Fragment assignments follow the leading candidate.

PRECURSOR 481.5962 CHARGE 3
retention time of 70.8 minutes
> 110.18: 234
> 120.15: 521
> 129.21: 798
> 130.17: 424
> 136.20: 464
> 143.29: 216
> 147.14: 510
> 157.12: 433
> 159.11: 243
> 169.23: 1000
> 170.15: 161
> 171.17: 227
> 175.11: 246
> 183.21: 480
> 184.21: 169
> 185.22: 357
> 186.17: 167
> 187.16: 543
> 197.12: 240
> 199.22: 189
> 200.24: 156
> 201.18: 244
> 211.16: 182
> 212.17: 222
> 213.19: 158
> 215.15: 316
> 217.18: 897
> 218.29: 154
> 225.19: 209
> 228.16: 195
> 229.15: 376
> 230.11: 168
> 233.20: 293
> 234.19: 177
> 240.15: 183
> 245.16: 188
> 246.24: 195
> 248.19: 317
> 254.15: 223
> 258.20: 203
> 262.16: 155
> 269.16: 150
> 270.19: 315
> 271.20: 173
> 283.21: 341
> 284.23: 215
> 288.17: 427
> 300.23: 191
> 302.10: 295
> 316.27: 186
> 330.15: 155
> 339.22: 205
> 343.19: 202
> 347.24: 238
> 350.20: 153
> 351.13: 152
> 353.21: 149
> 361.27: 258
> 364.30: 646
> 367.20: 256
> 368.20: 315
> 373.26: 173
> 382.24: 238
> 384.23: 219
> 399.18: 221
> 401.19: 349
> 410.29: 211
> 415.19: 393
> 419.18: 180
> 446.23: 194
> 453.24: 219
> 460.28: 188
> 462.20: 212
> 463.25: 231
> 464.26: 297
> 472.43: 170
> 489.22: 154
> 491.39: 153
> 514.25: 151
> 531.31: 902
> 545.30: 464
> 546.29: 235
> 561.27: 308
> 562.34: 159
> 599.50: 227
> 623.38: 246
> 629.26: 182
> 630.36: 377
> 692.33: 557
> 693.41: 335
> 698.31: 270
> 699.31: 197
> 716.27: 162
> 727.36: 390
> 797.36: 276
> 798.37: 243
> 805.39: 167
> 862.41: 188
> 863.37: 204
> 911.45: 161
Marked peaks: 531.31 (y5); 364.30 (y7^2); 147.14 (y1); 415.19 (b4); 727.36 (y7); 630.36 (y6); 229.15 (b2); 248.19 (y2); 361.27 (y3); 201.18 (a2); 343.19 (y3-H2O); 300.23 (b3); 211.16 (b2-H2O); 629.26 (b6); 716.27 (b7); 514.25 (b5)
Peptide: LDADVDSPVGLLTK
Assignment confidence: 99%
Mods: none
Calculated monoisotopic mass: 1441.7664 Da
Explained intensity: 20%
Bond coverage: 11 of 13
From protein: Uncharacterized protein (SPN3US_0243, G5DEY6)
Species: Salmonella phage
Observed mass: 1441.767 Da
Order not fixed by the main ion series: L1-D2, G10-L11

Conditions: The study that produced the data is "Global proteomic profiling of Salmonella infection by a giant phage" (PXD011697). Biological source: Salmonella phage SPN3US. Sample conditions: material: cells; medium: M9CA medium with glucose. Digestion protease: trypsin. Acquisition instrument: Orbitrap Fusion Lumos. Fragment masses are of low resolution, good to about 0.5 m/z.